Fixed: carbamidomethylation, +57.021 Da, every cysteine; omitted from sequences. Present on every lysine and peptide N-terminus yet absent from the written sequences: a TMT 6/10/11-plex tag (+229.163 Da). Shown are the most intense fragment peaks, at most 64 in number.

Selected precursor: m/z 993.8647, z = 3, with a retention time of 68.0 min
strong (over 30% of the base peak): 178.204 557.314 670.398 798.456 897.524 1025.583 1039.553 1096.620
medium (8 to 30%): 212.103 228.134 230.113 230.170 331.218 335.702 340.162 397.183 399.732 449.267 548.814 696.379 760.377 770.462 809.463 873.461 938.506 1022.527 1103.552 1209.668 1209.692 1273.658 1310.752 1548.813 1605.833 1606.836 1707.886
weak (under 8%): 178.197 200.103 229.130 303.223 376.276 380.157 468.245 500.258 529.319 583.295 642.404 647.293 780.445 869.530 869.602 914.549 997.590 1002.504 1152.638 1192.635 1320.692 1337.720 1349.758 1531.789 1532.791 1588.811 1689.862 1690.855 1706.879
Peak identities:
230.113: y2 +PN
500.258: y4 +NR
647.293: y5 +M(ox)
760.377: y6 +L
873.461: y7 +I
1002.504: y8 +E
1103.552: y9 +T
1273.658: y11 +GI
331.218: b1 +T
557.314: b3 +PE
670.398: b4 +I
798.456: b5 +Q
897.524: b6 +V
1025.583: b7 +Q
1096.620: b8 +A
1310.752: b10 +LT
212.103: y2-H2O
583.295: y5-CH4SO
696.379: y6-CH4SO
809.463: y7-CH4SO
938.506: y8-CH4SO
1039.553: y9-CH4SO
1152.638: y10-CH4SO
1337.720: y12-CH4SO
1548.813: y14-CH4SO
1605.833: y15-CH4SO
1706.879: y16-CH4SO
780.445: b5-H2O
1349.758: b11-H2O
303.223: a1
529.319: a3
642.404: a4
770.462: a5
869.530: a6
997.590: a7
200.103: int(QA)
228.134: int(QV)
340.162: int(PNQ)
397.183: int(GPNQ)
468.245: int(PEIQ)
230.170: tag ion
1606.836: y15-CH4SO isotope
1707.886: y16-CH4SO isotope
ID: TPEIQVQALTGPNQGITEILM(ox)NRPN
Chance of being right: 99%
Alternative assignments: none close
Molecular formula: C125[13C]4H216N35[15N]O42S | Error: +0.8 ppm | Intensity explained: 76% | Bond coverage: 16 of 24 | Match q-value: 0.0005 | Protein: Enoyl-CoA hydratase domain-containing protein 2, mitochondrial (Echdc2, Q3TLP5) | Protein's organism: Mus musculus | Cleavage: one end was not made by the enzyme | Stretches of unproven order: P2-E3, L9-T10, G11-Q14, G15-I16, N22-R23, P24-N25

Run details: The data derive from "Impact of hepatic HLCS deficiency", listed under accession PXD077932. The sample originates from Mus musculus. Sample conditions: run type: fraction series; material: liver; genotype: Hlcs floxed; time: 24 h fasted; tmt mix: eGFP-injected control and iCre-injected Hlcs liver knockout; fraction: 5. enzyme=trypsin. Note that the data were acquired on Orbitrap Fusion Lumos with HCD fragmentation.